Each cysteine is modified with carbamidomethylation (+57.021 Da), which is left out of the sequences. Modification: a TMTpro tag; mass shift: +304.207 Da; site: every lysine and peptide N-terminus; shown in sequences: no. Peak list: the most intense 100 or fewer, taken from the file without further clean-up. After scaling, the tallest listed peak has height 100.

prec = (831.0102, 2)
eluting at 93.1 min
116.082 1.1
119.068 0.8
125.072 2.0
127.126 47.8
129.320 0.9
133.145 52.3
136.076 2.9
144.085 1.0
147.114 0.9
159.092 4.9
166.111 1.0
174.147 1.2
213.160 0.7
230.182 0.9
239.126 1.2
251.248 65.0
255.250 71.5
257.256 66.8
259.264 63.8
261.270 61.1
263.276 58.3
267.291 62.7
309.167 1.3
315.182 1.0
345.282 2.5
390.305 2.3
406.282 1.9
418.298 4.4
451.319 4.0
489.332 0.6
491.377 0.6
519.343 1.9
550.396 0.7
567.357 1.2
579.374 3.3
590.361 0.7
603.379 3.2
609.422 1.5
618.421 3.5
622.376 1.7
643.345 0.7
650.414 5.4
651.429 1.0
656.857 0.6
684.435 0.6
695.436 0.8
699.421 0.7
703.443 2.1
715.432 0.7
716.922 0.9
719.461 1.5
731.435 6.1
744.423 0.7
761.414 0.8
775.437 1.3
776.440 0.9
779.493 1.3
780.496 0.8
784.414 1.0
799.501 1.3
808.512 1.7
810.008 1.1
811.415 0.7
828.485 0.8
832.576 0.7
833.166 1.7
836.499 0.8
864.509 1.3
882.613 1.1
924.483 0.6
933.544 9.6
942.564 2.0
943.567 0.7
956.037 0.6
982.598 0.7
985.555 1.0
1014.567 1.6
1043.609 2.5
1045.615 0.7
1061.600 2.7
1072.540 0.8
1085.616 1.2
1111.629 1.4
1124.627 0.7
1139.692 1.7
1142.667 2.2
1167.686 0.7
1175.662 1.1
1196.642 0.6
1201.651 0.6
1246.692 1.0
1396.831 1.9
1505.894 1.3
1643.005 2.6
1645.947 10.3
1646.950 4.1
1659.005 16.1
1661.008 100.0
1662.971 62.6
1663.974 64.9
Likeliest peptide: TIVTYQTVK, 85%; other, 15%
Modifications: only the fixed ones
Chemical formula: C64[13C]14H131N13[15N]4O21
Theoretical neutral mass: 1660.0057 Da
Precursor error: +0.1 ppm
Intensity explained: 24%
Backbone bonds with an ion: 7 of 8
Cleavage: one end was not made by the enzyme
Order taken from the database: T1-I2
Identified fragments:
1661.008 → p
133.145 → reporter
127.126 → reporter
451.319 → y1
618.421 → b3
136.076 → immonium Y
1043.609 → y6
1142.667 → y7
942.564 → y5
519.343 → b2
719.461 → b4
1111.629 → b7
864.509 → b5-H2O
779.493 → y4
651.429 → y3
780.496 → y4 isotope
943.567 → y5 isotope
550.396 → y2

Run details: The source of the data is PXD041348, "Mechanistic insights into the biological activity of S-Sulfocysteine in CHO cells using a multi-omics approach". Material from Cricetulus griseus was analysed. Sample conditions: run type: fraction series; strain: CHO-K1 GS; material: cells; extract: tryptic peptides, high pH reversed-phase fraction; fraction: fraction 4. Protein digestion was performed with trypsin. The spectra were recorded on timsTOF Pro.